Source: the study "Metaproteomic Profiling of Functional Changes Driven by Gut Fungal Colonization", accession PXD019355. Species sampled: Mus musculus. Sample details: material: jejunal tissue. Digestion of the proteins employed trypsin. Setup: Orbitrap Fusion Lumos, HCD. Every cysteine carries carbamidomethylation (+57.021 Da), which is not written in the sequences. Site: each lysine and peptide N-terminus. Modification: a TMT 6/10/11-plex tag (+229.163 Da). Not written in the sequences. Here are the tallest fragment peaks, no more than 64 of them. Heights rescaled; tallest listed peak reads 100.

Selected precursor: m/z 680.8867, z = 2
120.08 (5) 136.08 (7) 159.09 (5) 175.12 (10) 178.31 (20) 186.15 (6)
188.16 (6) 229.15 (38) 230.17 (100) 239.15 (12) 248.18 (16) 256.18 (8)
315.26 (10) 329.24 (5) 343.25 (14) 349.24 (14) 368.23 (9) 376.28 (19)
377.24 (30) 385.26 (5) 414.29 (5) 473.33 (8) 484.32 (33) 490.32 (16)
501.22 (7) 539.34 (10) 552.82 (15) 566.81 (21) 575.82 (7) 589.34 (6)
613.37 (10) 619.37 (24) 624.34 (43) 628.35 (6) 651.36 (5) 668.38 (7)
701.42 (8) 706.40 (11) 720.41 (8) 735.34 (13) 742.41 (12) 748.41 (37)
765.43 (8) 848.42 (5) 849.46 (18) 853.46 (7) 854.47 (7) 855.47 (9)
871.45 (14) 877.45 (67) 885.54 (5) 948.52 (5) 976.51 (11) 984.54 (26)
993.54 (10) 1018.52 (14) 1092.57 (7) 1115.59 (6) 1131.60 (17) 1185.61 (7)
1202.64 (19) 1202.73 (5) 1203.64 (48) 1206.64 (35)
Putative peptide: FLEEEVRPL
Confidence: 99%
Modifications: only the fixed ones | Calculated mass: 1359.7601 Da | Bonds covered: 7 of 8 | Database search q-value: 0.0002 | Observed mass: 1359.759 Da | Specificity: one end was not made by the enzyme
Ions assigned: 230.17 = cleaved tag | 877.45 = b5 | 229.15 = y2 | 748.41 = b4 | 484.32 = y4 | 377.24 = b1 | 984.54 = y8 | 619.37 = b3 | 566.81 = b7²⁺ | 849.46 = a5 | 490.32 = b2 | 871.45 = y7 | 349.24 = a1 | 742.41 = y6 | 976.51 = b6 | 613.37 = y5 | 368.23 = y3-NH3 | 720.41 = a4 | 501.22 = internal LEEE | 1115.59 = b7-NH3 | 948.52 = a6 | 120.08 = imm. F | 385.26 = y3